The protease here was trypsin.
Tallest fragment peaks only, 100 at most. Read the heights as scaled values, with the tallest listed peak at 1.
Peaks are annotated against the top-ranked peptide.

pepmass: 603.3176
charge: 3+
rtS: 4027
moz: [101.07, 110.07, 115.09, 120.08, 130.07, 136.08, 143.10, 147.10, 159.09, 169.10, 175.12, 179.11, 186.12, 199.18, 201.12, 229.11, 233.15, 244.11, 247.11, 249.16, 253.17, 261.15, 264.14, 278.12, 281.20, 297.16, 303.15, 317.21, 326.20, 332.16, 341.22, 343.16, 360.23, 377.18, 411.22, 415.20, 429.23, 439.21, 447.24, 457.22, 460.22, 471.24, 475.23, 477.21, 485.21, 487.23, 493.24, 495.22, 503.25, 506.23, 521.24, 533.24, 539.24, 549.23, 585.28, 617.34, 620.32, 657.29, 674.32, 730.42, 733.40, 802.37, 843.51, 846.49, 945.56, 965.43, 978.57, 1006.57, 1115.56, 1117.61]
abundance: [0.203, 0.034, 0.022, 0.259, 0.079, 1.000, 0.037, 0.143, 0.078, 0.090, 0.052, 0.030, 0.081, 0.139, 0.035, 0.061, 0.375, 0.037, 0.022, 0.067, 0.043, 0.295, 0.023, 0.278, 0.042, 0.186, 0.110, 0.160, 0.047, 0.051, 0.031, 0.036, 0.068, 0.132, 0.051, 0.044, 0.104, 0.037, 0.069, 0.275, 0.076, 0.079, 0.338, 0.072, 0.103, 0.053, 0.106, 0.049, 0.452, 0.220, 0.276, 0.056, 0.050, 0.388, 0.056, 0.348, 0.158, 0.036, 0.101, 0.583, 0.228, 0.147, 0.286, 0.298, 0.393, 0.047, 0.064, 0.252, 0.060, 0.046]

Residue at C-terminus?
Lysine (K)

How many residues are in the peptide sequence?
15 amino acid residues.

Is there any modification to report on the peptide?
No modifications to list.

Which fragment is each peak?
{"101.07": "imm. Q", "136.08": "imm. Y", "159.09": "imm. W", "278.12": "b2", "297.16": "internal PAQ", "341.22": "internal LIN", "343.16": "internal NVE", "377.18": "b3", "460.22": "internal PAQY", "471.24": "internal INWG", "506.23": "b4", "617.34": "y5", "657.29": "b6-NH3", "674.32": "b6", "730.42": "y6", "802.37": "b7", "843.51": "y7", "965.43": "b8", "1006.57": "y8", "1117.61": "y9-NH3"}

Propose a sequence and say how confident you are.
YNVEPAQYLINWGLK, probability 0.99

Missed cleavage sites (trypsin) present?
Zero missed sites.

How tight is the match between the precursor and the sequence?
Taking 603.3174 as the calculated m/z, the error equals +0.3 ppm.